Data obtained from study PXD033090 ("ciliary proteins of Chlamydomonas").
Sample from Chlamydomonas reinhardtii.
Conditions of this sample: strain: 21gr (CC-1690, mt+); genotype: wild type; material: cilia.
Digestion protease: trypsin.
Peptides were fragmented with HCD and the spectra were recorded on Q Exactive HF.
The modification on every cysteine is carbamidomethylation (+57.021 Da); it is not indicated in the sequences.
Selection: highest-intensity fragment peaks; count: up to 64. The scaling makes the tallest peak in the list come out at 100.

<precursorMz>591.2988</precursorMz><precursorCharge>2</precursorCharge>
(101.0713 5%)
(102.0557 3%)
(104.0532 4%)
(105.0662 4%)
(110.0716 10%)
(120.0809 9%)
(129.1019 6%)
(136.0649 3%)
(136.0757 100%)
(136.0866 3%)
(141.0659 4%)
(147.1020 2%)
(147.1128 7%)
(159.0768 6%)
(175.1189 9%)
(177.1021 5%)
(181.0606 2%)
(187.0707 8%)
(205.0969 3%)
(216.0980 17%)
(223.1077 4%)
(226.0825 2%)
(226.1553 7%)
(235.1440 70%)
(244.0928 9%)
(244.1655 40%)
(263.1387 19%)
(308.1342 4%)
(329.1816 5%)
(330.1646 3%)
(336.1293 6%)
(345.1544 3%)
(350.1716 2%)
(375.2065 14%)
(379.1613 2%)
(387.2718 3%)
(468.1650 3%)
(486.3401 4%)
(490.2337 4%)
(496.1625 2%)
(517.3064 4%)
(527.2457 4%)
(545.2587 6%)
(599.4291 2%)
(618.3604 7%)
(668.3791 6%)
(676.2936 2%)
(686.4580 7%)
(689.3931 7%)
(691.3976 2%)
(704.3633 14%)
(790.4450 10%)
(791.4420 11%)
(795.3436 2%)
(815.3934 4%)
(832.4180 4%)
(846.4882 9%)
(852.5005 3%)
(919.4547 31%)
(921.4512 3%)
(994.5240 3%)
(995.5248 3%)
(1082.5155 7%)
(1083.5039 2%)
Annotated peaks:
- 147.1128: y1 +K
- 244.1655: y2 +P
- 375.2065: y3 +M
- 490.2337: y4 +D
- 704.3633: y6 +IT
- 832.4180: y7 +Q
- 919.4547: y8 +S
- 1082.5155: y9 +Y
- 263.1387: b2 +VY
- 350.1716: b3 +S
- 129.1019: y1-H2O
- 226.1553: y2-H2O
- 815.3934: y7-NH3
- 235.1440: a2
- 216.0980: internal SQ
- 329.1816: internal SQI
- 330.1646: internal ITD
- 379.1613: internal YSQ
- 101.0713: imm. Q
- 104.0532: imm. M
- 136.0757: imm. Y
Hits:
* VYSQITDMPK: 99%
Error: +2.7 ppm
Source protein: Uncharacterized protein (CHLRE_09g392282v5, A0A2K3DE97)
Observed mass: 1180.583 Da